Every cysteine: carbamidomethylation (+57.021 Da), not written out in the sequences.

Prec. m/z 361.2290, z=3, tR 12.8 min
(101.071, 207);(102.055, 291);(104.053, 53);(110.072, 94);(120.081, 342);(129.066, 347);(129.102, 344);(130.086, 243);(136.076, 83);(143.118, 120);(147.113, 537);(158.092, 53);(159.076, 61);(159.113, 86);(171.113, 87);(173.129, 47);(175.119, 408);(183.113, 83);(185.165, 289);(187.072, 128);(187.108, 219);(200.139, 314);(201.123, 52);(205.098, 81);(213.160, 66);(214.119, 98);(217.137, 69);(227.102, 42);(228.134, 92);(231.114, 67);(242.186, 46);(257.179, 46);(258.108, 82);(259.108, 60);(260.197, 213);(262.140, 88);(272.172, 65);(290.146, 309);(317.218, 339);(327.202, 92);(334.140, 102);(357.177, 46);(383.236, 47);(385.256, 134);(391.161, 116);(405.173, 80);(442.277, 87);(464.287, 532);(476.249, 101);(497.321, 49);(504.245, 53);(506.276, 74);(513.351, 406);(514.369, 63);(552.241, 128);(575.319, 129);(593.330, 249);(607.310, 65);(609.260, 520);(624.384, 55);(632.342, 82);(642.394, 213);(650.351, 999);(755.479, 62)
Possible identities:
  LVNIEPIRK (98%)
Modifications: none | Chemical formula: C49H88N14O13 | Theoretical neutral mass: 1080.6655 Da | Intensity explained: 28% | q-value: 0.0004 | Organism: Saccharomyces cerevisiae | Precursor neutral mass: 1080.665 Da | Specificity: one end was not made by the enzyme
Peak assignments: {"imm(E)": 102.06, "y1-H2O": 129.10, "y1-NH3": 130.09, "y1": 147.11, "a2": 185.17, "y3-NH3++": 200.14, "b2": 213.16, "y4++": 257.18, "b3": 327.20, "int NIE": 357.18, "y4": 513.35, "y5-H2O": 624.38, "y5": 642.39, "y6": 755.48}

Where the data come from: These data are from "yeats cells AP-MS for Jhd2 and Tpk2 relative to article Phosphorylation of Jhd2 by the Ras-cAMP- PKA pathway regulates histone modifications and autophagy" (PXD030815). Species of origin: Saccharomyces cerevisiae. The sample: material: affinity-purified protein complexes from cell lysate; medium: YPD rich medium; time: grown to OD600 1.0; extract: anti-FLAG or IgG bead affinity purification, on-bead trypsin digest. Digestion was done with trypsin. Which instrument and fragmentation? Q Exactive HF and HCD.